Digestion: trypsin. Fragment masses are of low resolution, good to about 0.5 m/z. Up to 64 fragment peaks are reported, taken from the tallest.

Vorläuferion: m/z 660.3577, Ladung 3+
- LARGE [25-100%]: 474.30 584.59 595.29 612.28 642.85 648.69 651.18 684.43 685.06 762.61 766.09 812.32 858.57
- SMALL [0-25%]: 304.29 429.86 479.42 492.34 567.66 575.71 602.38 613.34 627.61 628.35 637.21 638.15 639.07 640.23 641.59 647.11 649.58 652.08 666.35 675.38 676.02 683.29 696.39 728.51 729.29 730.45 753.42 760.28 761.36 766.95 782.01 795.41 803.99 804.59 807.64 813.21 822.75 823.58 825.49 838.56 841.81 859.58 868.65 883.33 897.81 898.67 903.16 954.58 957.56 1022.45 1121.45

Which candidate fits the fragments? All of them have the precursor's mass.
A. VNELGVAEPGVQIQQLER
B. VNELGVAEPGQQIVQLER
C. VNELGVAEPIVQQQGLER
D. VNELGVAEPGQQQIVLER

Which one? C, VNELGVAEPIVQQQGLER. Matching b and y ions: 9 for A, 9 for B, 18 for C and 9 for D.

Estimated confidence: 0.99
Peak identities:
  304.29 y2
  474.30 y4
  602.38 y5
  730.45 y6
  858.57 y7
  429.86 y7^2
  957.56 y8
  479.42 y8^2
  584.59 y10^2
  648.69 y11^2
  684.43 y12^2
  762.61 y14^2
  883.33 y16^2
  612.28 b6
  683.29 b7
  812.32 b8
  1022.45 b10
  782.01 b15^2
  838.56 b16^2
  903.16 b17^2
  595.29 b6-NH3
  666.35 b7-NH3
  795.41 b8-NH3
  753.42 b14^2 or y14-H2O^2
  613.34 b6 isotope
  813.21 b8 isotope
  859.58 y7 isotope